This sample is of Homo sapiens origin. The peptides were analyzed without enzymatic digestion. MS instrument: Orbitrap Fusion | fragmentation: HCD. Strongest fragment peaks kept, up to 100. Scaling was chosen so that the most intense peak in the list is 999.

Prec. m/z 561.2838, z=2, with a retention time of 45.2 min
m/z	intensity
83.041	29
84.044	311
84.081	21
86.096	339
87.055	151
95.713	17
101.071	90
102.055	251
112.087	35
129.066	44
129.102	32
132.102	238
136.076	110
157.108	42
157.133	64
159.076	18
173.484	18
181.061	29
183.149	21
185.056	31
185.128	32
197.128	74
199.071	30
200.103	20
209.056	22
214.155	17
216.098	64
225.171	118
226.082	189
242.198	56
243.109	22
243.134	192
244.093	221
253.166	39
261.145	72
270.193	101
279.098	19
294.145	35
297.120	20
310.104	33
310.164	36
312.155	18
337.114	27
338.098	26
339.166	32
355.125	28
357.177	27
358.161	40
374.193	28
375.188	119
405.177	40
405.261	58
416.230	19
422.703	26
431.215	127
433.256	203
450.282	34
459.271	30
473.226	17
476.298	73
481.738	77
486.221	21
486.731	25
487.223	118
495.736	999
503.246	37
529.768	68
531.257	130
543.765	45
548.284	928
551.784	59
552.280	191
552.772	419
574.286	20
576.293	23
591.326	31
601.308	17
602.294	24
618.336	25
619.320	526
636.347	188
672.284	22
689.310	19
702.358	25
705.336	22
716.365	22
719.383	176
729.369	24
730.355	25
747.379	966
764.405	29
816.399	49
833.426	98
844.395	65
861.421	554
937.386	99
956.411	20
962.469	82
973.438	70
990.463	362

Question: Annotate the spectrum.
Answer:
mz,ion
132.102,y1 +L
261.145,y2 +E
375.188,y3 +N
503.246,y4 +Q
574.286,y5 +A
689.310,y6 +D
270.193,b2 +RI
433.256,b3 +Y
548.284,b4 +D
619.320,b5 +A
310.164,b5²⁺
747.379,b6 +Q
374.193,b6²⁺
861.421,b7 +N
431.215,b7²⁺
990.463,b8 +E
495.736,b8²⁺
243.134,y2-H2O
357.177,y3-H2O
358.161,y3-NH3
486.221,y4-NH3
672.284,y6-NH3
253.166,b2-NH3
416.230,b3-NH3
531.257,b4-NH3
601.308,b5-H2O
602.294,b5-NH3
729.369,b6-H2O
730.355,b6-NH3
844.395,b7-NH3
422.703,b7-NH3²⁺
973.438,b8-NH3
486.731,b8-H2O²⁺
487.223,b8-NH3²⁺
242.198,a2
405.261,a3
591.326,a5
719.383,a6
833.426,a7
962.469,a8
552.280,parent-H2O²⁺
552.772,parent-NH3²⁺
200.103,internal-AQ
216.098,internal-NE-CO
226.082,internal-NE-H2O
243.109,internal-QN
244.093,internal-NE
279.098,internal-YD
84.044,Imm-E-H2O
86.096,Imm-L/I
87.055,Imm-N
101.071,Imm-Q
102.055,Imm-E
112.087,Imm-R-NH3
136.076,Imm-Y

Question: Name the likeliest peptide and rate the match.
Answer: RIYDAQNEL [99%]

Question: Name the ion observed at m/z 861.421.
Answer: The annotation at m/z 861.421 is b7, which stands for the first 7 residues (RIYDAQN), charge 1+.

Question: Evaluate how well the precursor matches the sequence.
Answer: From the calculated m/z, 561.2829, an error of +1.6 ppm follows.